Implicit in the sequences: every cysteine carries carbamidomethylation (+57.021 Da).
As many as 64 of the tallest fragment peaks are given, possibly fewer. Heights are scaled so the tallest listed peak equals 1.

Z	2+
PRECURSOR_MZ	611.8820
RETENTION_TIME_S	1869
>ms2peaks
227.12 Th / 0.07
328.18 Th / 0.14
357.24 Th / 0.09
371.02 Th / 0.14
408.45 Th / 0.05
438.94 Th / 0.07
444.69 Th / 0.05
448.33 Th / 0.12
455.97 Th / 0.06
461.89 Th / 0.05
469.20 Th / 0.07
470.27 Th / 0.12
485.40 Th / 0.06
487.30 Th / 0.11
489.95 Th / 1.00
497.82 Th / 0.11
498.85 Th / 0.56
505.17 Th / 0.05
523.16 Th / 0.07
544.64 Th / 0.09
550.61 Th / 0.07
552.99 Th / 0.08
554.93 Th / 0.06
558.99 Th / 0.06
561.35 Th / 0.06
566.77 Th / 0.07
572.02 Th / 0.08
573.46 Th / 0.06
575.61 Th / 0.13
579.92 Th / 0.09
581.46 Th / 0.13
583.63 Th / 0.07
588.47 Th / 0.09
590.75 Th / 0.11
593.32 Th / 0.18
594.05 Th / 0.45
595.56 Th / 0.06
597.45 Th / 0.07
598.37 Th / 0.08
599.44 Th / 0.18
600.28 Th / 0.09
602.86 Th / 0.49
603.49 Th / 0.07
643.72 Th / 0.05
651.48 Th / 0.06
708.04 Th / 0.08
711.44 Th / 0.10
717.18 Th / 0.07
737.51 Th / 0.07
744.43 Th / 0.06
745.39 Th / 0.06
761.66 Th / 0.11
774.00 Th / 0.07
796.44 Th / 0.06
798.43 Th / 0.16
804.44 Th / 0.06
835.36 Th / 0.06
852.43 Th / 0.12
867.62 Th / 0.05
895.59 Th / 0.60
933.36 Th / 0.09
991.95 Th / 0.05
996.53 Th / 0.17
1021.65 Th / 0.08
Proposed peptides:
* ILTPSGALVVPR (99%)
PTMs: none
Calculated mass: 1221.7445 Da
Bond coverage: 6 of 11
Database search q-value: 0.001
Protein's organism: Trypanosoma brucei
Precursor neutral mass: 1221.749 Da
Peak labels: [(227.12, "b2"), (328.18, "b3"), (448.33, "y9 2+"), (470.27, "y4"), (489.95, "y10-H2O 2+"), (498.85, "y10 2+"), (602.86, "precursor-H2O 2+"), (711.44, "y7"), (798.43, "y8"), (852.43, "b9"), (895.59, "y9"), (996.53, "y10")]

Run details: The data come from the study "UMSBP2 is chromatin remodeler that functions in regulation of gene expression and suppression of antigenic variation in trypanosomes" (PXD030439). In terms of species, the sample is from Trypanosoma brucei. Experimental condition: material: cell lysate; treatment: affinity pull-down with TbUMSBP2 bait; extract: high-salt eluate, SDS-PAGE gel band, tryptic digest. The sample was digested using trypsin. Recorded with CID fragmentation (instrument: LTQ Orbitrap). Fragment masses are of low resolution, good to about 0.5 m/z.